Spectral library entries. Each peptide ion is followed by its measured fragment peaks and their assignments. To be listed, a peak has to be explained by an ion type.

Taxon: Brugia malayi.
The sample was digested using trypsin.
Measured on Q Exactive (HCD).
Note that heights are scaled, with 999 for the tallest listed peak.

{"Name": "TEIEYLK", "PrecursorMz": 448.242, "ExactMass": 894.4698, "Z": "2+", "msms": [
  {"mass": 102.055, "y": 198, "assignment": "immonium E"},
  {"mass": 129.102, "y": 254, "assignment": "y1-18"},
  {"mass": 130.086, "y": 228, "assignment": "y1-17"},
  {"mass": 136.075, "y": 362, "assignment": "immonium Y"},
  {"mass": 147.112, "y": 368, "assignment": "y1"},
  {"mass": 203.102, "y": 999, "assignment": "a2"},
  {"mass": 213.086, "y": 84, "assignment": "b2-18"},
  {"mass": 215.138, "y": 228, "assignment": "int(EI-28)"},
  {"mass": 225.123, "y": 47, "assignment": "int(EI-18)"},
  {"mass": 231.097, "y": 640, "assignment": "b2"},
  {"mass": 242.185, "y": 49, "assignment": "y2-18"},
  {"mass": 243.133, "y": 402, "assignment": "int(EI)"},
  {"mass": 249.159, "y": 112, "assignment": "int(YL-28)"},
  {"mass": 260.196, "y": 250, "assignment": "y2"},
  {"mass": 265.117, "y": 124, "assignment": "int(EY-28)"},
  {"mass": 277.153, "y": 35, "assignment": "int(YL)"},
  {"mass": 293.112, "y": 95, "assignment": "int(EY)"},
  {"mass": 326.170, "y": 20, "assignment": "b3-18"},
  {"mass": 354.164, "y": 35, "assignment": "int(EIE-18)"},
  {"mass": 372.174, "y": 40, "assignment": "int(EIE)"},
  {"mass": 406.196, "y": 196, "assignment": "int(IEY)"},
  {"mass": 423.258, "y": 222, "assignment": "y3"},
  {"mass": 439.235, "y": 49, "assignment": "prec-18^2+"},
  {"mass": 519.279, "y": 20, "assignment": "int(IEYL)"},
  {"mass": 534.288, "y": 61, "assignment": "y4-18"},
  {"mass": 552.301, "y": 213, "assignment": "y4"},
  {"mass": 665.384, "y": 894, "assignment": "y5"},
  {"mass": 776.415, "y": 63, "assignment": "y6-18"},
  {"mass": 794.427, "y": 162, "assignment": "y6"}
]}
Confidence: 99%

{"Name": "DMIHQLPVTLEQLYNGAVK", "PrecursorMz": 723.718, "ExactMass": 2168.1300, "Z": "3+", "msms": [
  {"mass": 101.071, "y": 148, "assignment": "immonium Q"},
  {"mass": 102.055, "y": 130, "assignment": "immonium E"},
  {"mass": 104.053, "y": 76, "assignment": "immonium M"},
  {"mass": 110.071, "y": 999, "assignment": "immonium H"},
  {"mass": 129.066, "y": 133, "assignment": "int(GA)"},
  {"mass": 129.102, "y": 312, "assignment": "y1-18"},
  {"mass": 130.086, "y": 153, "assignment": "y1-17"},
  {"mass": 136.075, "y": 619, "assignment": "immonium Y"},
  {"mass": 147.112, "y": 199, "assignment": "y1"},
  {"mass": 169.133, "y": 182, "assignment": "int(PV-28)"},
  {"mass": 172.071, "y": 75, "assignment": "int(NG)"},
  {"mass": 173.128, "y": 65, "assignment": "int(VT-28)"},
  {"mass": 183.112, "y": 65, "assignment": "int(VT-18)"},
  {"mass": 187.143, "y": 198, "assignment": "int(TL-28)"},
  {"mass": 197.128, "y": 178, "assignment": "int(PV)"},
  {"mass": 201.123, "y": 194, "assignment": "int(VT)"},
  {"mass": 214.154, "y": 103, "assignment": "int(QL-28)"},
  {"mass": 215.138, "y": 163, "assignment": "int(TL)"},
  {"mass": 219.079, "y": 90, "assignment": "a2"},
  {"mass": 240.097, "y": 145, "assignment": "int(EQ-18)"},
  {"mass": 242.149, "y": 85, "assignment": "int(QL)"},
  {"mass": 243.108, "y": 183, "assignment": "int(NGA)"},
  {"mass": 243.133, "y": 98, "assignment": "int(LE)"},
  {"mass": 246.180, "y": 113, "assignment": "y2"},
  {"mass": 247.074, "y": 81, "assignment": "b2"},
  {"mass": 251.149, "y": 88, "assignment": "int(IH)"},
  {"mass": 258.107, "y": 107, "assignment": "int(EQ)"},
  {"mass": 266.124, "y": 174, "assignment": "int(HQ)"},
  {"mass": 278.112, "y": 61, "assignment": "int(YN)"},
  {"mass": 280.164, "y": 140, "assignment": "int(PVT-18)"},
  {"mass": 298.175, "y": 63, "assignment": "int(PVT)"},
  {"mass": 335.133, "y": 144, "assignment": "int(YNG)"},
  {"mass": 374.239, "y": 145, "assignment": "y4"},
  {"mass": 379.208, "y": 104, "assignment": "int(IHQ)"},
  {"mass": 406.170, "y": 69, "assignment": "int(YNGA)"},
  {"mass": 469.221, "y": 64, "assignment": "a4"},
  {"mass": 488.280, "y": 109, "assignment": "y5"},
  {"mass": 497.215, "y": 180, "assignment": "b4"},
  {"mass": 518.265, "y": 82, "assignment": "b9^2+"},
  {"mass": 565.803, "y": 66, "assignment": "b10-18^2+"},
  {"mass": 625.273, "y": 303, "assignment": "b5"},
  {"mass": 651.344, "y": 423, "assignment": "y6"},
  {"mass": 710.363, "y": 60, "assignment": "a6"},
  {"mass": 738.357, "y": 462, "assignment": "b6"},
  {"mass": 764.425, "y": 205, "assignment": "y7"},
  {"mass": 892.486, "y": 179, "assignment": "y8"},
  {"mass": 934.480, "y": 122, "assignment": "b8"},
  {"mass": 1017.515, "y": 156, "assignment": "b9-18"},
  {"mass": 1021.523, "y": 117, "assignment": "y9"}
]}
Confidence: 99%

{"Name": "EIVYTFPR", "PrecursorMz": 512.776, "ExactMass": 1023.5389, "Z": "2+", "msms": [
  {"mass": 102.055, "y": 142, "assignment": "a1"},
  {"mass": 112.087, "y": 72, "assignment": "immonium R-17"},
  {"mass": 120.081, "y": 583, "assignment": "immonium F"},
  {"mass": 136.076, "y": 814, "assignment": "immonium Y"},
  {"mass": 158.092, "y": 135, "assignment": "y1-17"},
  {"mass": 175.119, "y": 384, "assignment": "y1"},
  {"mass": 215.139, "y": 999, "assignment": "a2"},
  {"mass": 221.128, "y": 445, "assignment": "int(TF-28)"},
  {"mass": 225.123, "y": 67, "assignment": "b2-18"},
  {"mass": 231.112, "y": 77, "assignment": "int(TF-18)"},
  {"mass": 235.144, "y": 203, "assignment": "int(VY-28)"},
  {"mass": 237.123, "y": 80, "assignment": "int(YT-28)"},
  {"mass": 243.133, "y": 288, "assignment": "b2"},
  {"mass": 247.107, "y": 85, "assignment": "int(YT-18)"},
  {"mass": 249.123, "y": 94, "assignment": "int(TF)"},
  {"mass": 255.145, "y": 497, "assignment": "y2-17"},
  {"mass": 263.138, "y": 114, "assignment": "int(VY)"},
  {"mass": 265.118, "y": 70, "assignment": "int(YT)"},
  {"mass": 272.171, "y": 252, "assignment": "y2"},
  {"mass": 324.192, "y": 73, "assignment": "b3-18"},
  {"mass": 346.176, "y": 61, "assignment": "int(TFP)"},
  {"mass": 402.213, "y": 70, "assignment": "y3-17"},
  {"mass": 419.239, "y": 254, "assignment": "y3"},
  {"mass": 520.287, "y": 608, "assignment": "y4"},
  {"mass": 665.338, "y": 72, "assignment": "y5-18"},
  {"mass": 683.349, "y": 690, "assignment": "y5"},
  {"mass": 782.418, "y": 562, "assignment": "y6"}
]}
Confidence: 99%

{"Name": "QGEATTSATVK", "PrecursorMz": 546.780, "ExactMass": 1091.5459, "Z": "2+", "msms": [
  {"mass": 101.071, "y": 76, "assignment": "a1"},
  {"mass": 102.055, "y": 217, "assignment": "immonium E"},
  {"mass": 129.102, "y": 220, "assignment": "y1-18"},
  {"mass": 130.086, "y": 204, "assignment": "y1-17"},
  {"mass": 141.065, "y": 72, "assignment": "int(SA-18)"},
  {"mass": 145.097, "y": 28, "assignment": "int(AT-28)"},
  {"mass": 147.112, "y": 269, "assignment": "y1"},
  {"mass": 155.081, "y": 65, "assignment": "int(AT-18)"},
  {"mass": 158.092, "y": 90, "assignment": "a2"},
  {"mass": 159.076, "y": 28, "assignment": "int(SA)"},
  {"mass": 168.076, "y": 238, "assignment": "b2-18"},
  {"mass": 169.060, "y": 220, "assignment": "b2-17"},
  {"mass": 171.076, "y": 27, "assignment": "int(TS-18)"},
  {"mass": 173.092, "y": 78, "assignment": "int(AT)"},
  {"mass": 186.087, "y": 90, "assignment": "b2"},
  {"mass": 187.070, "y": 60, "assignment": "int(GE)"},
  {"mass": 189.086, "y": 30, "assignment": "int(TS)"},
  {"mass": 201.086, "y": 109, "assignment": "int(EA)"},
  {"mass": 242.113, "y": 98, "assignment": "int(TSA-18)"},
  {"mass": 246.181, "y": 120, "assignment": "y2"},
  {"mass": 260.124, "y": 87, "assignment": "int(TSA)"},
  {"mass": 297.119, "y": 35, "assignment": "b3-18"},
  {"mass": 298.102, "y": 310, "assignment": "b3-17"},
  {"mass": 315.129, "y": 42, "assignment": "b3"},
  {"mass": 347.227, "y": 75, "assignment": "y3"},
  {"mass": 368.155, "y": 79, "assignment": "b4-18"},
  {"mass": 369.140, "y": 70, "assignment": "b4-17"},
  {"mass": 418.264, "y": 104, "assignment": "y4"},
  {"mass": 505.296, "y": 163, "assignment": "y5"},
  {"mass": 537.773, "y": 999, "assignment": "prec-18^2+"},
  {"mass": 606.343, "y": 331, "assignment": "y6"},
  {"mass": 657.279, "y": 32, "assignment": "b7-18"},
  {"mass": 707.392, "y": 289, "assignment": "y7"},
  {"mass": 728.316, "y": 24, "assignment": "b8-18"},
  {"mass": 778.428, "y": 205, "assignment": "y8"},
  {"mass": 829.364, "y": 27, "assignment": "b9-18"},
  {"mass": 907.467, "y": 72, "assignment": "y9"},
  {"mass": 964.492, "y": 29, "assignment": "y10"}
]}
Confidence: 99%

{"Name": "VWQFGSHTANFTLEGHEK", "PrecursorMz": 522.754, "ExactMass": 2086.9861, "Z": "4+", "msms": [
  {"mass": 101.071, "y": 142, "assignment": "immonium Q"},
  {"mass": 110.071, "y": 865, "assignment": "immonium H"},
  {"mass": 120.080, "y": 999, "assignment": "immonium F"},
  {"mass": 129.102, "y": 236, "assignment": "y1-18"},
  {"mass": 130.086, "y": 155, "assignment": "y1-17"},
  {"mass": 147.112, "y": 143, "assignment": "y1"},
  {"mass": 159.091, "y": 542, "assignment": "immonium W"},
  {"mass": 258.144, "y": 112, "assignment": "y2-18"},
  {"mass": 258.159, "y": 199, "assignment": "a2"},
  {"mass": 276.154, "y": 75, "assignment": "y2"},
  {"mass": 286.154, "y": 134, "assignment": "b2"},
  {"mass": 306.118, "y": 69, "assignment": "int(EGH-18)"},
  {"mass": 324.128, "y": 135, "assignment": "int(EGH)"},
  {"mass": 470.233, "y": 134, "assignment": "y4"},
  {"mass": 599.275, "y": 162, "assignment": "y5"},
  {"mass": 712.361, "y": 205, "assignment": "y6"},
  {"mass": 764.357, "y": 72, "assignment": "y14^2+"},
  {"mass": 813.401, "y": 103, "assignment": "y7"},
  {"mass": 837.883, "y": 82, "assignment": "y15^2+"},
  {"mass": 838.396, "y": 116, "assignment": "b15^2+"}
]}
Confidence: 99%